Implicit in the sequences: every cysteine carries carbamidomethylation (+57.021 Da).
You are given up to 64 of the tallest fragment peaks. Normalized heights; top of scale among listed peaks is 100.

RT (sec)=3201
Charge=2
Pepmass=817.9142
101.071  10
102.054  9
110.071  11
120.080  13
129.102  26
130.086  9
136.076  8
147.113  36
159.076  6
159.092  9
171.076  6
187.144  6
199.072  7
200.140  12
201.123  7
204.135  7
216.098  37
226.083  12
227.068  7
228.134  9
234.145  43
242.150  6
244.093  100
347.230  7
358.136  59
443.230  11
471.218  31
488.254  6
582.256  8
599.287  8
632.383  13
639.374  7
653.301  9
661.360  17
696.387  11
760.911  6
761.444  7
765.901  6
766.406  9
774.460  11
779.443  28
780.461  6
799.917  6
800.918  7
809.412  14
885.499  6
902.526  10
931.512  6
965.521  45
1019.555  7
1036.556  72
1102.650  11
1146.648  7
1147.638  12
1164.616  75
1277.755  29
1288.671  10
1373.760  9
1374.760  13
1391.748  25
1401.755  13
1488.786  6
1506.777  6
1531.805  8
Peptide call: NENLQAWFREISK
Estimated confidence: very strong, 99%
Chemical formula: C73H111N21O22; Monoisotopic mass: 1633.8213 Da; Error: -4.5 ppm; Share of listed intensity explained: 67%; Backbone bonds with an ion: 9 of 12; Source protein: WASH complex subunit 5 (WASHC5, Q12768); Position in protein: 469-481; Taxon: Homo sapiens; Observed mass: 1633.814 Da
What each peak is:
immonium Q	101.071
immonium E	102.054
immonium F	120.080
y1-18	129.102
y1-17	130.086
y1	147.113
immonium W	159.092
NL-28 internal	200.140
IS internal	201.123
a2	216.098
b2-18	226.083
b2-17	227.068
NL internal	228.134
y2	234.145
LQ internal	242.150
b2	244.093
y3	347.230
b3	358.136
b4	471.218
b5-17	582.256
y6	779.443
p-17^2+	809.412
y7	965.521
y8	1036.556
y9	1164.616
y11	1391.748

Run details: Sample species: Homo sapiens. enzyme=trypsin. The spectra were recorded with HCD fragmentation.